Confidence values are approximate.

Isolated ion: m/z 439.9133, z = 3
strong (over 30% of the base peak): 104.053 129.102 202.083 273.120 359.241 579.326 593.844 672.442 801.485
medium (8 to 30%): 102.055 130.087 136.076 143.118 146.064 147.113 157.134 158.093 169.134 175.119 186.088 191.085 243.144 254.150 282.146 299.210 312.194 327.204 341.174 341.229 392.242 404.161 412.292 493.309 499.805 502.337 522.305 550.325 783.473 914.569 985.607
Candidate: MSNAIEGLNKLK
Posterior probability: 99%
PTMs: none; Theoretical neutral mass: 1316.7122 Da; Precursor error: +4.4 ppm; Bond coverage: 8 of 11; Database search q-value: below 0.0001; Protein match: Cell division protein FtsZ (ftsZ, Q6LXB6); Protein positions: 168-179; Neutral mass: 1316.718 Da; Order taken from the database: G7-L8, N9-L11
Ion assignments: 147.113: y1 | 502.337: y4 | 672.442: y6 | 801.485: y7 | 914.569: y8 | 985.607: y9 | 493.309: y9++ | 550.325: y10++ | 593.844: y11++ | 404.161: b4 | 129.102: y1-H2O | 130.087: y1-NH3 | 783.473: y7-H2O | 392.242: y7-H2O++ | 191.085: a2 | 158.093: internal NA-CO | 186.088: internal NA | 202.083: internal SN | 243.144: internal NK | 273.120: internal SNA | 102.055: Imm-E | 104.053: Imm-M

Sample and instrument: Species listed for the study: Nitratidesulfovibrio vulgaris str. Hildenborough and Methanococcus maripaludis S2. Sample details: treatment: monoculture; material: whole cells; medium: CCMA medium, anaerobic, 37 °C; time: stationary phase. The digestion used trypsin. These are HCD spectra acquired on Orbitrap Exploris 480.